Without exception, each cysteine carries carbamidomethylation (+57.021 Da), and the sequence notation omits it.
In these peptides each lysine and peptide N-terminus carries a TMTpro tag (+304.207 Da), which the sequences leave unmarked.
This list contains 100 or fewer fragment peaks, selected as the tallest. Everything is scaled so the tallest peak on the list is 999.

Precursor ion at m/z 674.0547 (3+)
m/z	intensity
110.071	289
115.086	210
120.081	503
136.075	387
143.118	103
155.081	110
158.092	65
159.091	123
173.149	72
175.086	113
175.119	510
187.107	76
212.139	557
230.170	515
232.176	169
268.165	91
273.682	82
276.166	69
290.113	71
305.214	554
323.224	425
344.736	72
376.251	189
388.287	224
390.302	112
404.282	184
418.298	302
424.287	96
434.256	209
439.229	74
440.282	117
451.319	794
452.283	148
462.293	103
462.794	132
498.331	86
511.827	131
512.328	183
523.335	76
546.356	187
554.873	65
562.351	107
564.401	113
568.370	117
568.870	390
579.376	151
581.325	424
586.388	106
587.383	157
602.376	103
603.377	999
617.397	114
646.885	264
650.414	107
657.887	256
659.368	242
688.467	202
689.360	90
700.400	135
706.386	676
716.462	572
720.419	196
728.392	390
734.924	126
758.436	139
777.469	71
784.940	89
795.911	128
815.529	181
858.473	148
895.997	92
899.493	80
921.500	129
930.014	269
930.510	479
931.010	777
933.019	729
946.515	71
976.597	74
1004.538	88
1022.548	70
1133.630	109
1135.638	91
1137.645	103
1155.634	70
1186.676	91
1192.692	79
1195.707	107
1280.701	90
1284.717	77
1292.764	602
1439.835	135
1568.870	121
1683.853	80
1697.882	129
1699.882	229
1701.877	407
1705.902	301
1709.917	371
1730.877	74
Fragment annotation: y1 (175.119), y2 (276.166), y3 (439.229), y6 (706.386), y8 (1195.707), y9 (1292.764), y9^2 (646.885), y10 (1439.835), y10^2 (720.419), y11 (1568.870), y11^2 (784.940), b1 (452.283), b2 (581.325), b3 (728.392), b6^2 (657.887), b8^2 (734.924), y1-NH3 (158.092), y6-NH3 (689.360), a1 (424.287), a3 (700.400), internal PGI (268.165), internal PGK (587.383), immonium F (120.081), immonium Y (136.075), whole tag (305.214)
Likeliest peptide: FQ[Deamidated]FPGKPGIYTR - near certain
Formula: C84[13C]14H148N18[15N]4O23
Matched intensity: 29%
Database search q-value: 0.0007
From protein: Apolipoprotein B-100 (APOB, P04114)
Protein's organism: Homo sapiens
Observed mass: 2019.142 Da
Order not shown by the fragments: G5-K6, P7-G8

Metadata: Organism: Homo sapiens. Protein cleavage by trypsin. Acquisition details: instrument Orbitrap Exploris 480, fragmentation HCD.